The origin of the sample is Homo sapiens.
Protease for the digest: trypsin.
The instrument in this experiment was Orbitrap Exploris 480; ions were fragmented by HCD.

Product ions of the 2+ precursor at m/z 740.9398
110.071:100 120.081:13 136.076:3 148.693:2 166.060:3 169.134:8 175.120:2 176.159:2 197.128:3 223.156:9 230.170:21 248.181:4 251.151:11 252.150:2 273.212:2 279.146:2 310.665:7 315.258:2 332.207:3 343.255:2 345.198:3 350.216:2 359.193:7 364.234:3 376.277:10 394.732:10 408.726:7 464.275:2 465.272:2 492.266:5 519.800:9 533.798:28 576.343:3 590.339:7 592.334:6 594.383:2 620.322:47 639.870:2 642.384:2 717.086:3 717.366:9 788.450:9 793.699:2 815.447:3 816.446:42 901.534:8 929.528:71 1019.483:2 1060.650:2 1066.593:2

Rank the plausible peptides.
{"(tmt)-DFQPVLHLVAL": "99%"}

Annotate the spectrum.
{"345.198": "b1", "492.266": "b2", "620.322": "b3", "816.446": "b5", "929.528": "b6", "1066.593": "b7", "533.798": "b7²⁺", "590.339": "b8²⁺", "639.870": "b9²⁺", "464.275": "a2", "592.334": "a3", "788.450": "a5", "901.534": "a6", "169.134": "internal-PV-CO", "197.128": "internal-PV", "223.156": "internal-LH-CO", "251.151": "internal-LH", "350.216": "internal-VLH", "364.234": "internal-LHL", "110.071": "imm H", "120.081": "imm F", "230.170": "intact tag"}

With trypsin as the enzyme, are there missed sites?
Zero missed sites.

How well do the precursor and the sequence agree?
With a calculated m/z of 740.9399, the error comes to -0.1 ppm.

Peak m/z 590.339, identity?
Assignment for m/z 590.339: b8²⁺, i.e. the first 8 residues (DFQPVLHL), charge 2+.

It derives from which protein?
Collagen alpha-1(XVIII) chain (COL18A1, P39060), residues 1576 to 1586.